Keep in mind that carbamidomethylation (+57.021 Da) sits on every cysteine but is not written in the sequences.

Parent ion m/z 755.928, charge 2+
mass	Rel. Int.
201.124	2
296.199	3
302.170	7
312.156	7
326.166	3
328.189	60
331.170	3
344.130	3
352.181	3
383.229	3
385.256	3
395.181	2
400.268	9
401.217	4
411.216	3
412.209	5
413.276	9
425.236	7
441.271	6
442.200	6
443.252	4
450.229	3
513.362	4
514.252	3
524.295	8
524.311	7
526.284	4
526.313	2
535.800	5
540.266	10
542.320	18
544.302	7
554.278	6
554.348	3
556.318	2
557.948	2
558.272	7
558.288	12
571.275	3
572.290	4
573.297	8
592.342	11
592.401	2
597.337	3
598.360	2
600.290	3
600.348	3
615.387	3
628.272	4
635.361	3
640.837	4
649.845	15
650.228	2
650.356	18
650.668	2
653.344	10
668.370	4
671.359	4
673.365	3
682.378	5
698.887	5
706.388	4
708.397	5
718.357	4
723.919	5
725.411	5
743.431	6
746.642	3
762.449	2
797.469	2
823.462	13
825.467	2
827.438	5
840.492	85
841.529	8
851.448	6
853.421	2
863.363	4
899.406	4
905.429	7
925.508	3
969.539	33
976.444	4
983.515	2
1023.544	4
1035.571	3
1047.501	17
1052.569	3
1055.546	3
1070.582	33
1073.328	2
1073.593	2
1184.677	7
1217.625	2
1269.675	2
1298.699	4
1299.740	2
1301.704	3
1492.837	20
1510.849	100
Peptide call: VIDLTEPETLRPK
Match confidence: near certain
Modified residues: none
Calculated mass: 1509.8403 Da
Bonds covered: 8 of 12
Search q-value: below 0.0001
Protein match: Adenylosuccinate synthetase (purA, P0C115)
Position in protein: 148-160
Protein's organism: Brucella abortus
Assigned peaks: b3 = 328.189, y3 = 400.268, a4 = 413.276, b4 = 441.271, int IDLT = 443.252, b5-H2O = 524.311, y9++ = 535.800, b5 = 542.320, y10++ = 592.342, int PETLR = 597.337, y11-H2O++ = 640.837, y11++ = 649.845, b6-H2O = 653.344, b6 = 671.359, y12++ = 706.388, y6 = 743.431, y7-NH3 = 823.462, y7 = 840.492, y8 = 969.539, y9-H2O = 1052.569, y9 = 1070.582, y11 = 1298.699, precursor = 1510.849

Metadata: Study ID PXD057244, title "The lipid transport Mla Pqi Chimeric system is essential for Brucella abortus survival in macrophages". Species of origin: Brucella abortus. Conditions of this sample: material: cell lysate; extract: Strep-tag affinity pull-down of MpcA (MagStrep XT beads). For digestion, trypsin was used. Instrument for these spectra: timsTOF Pro.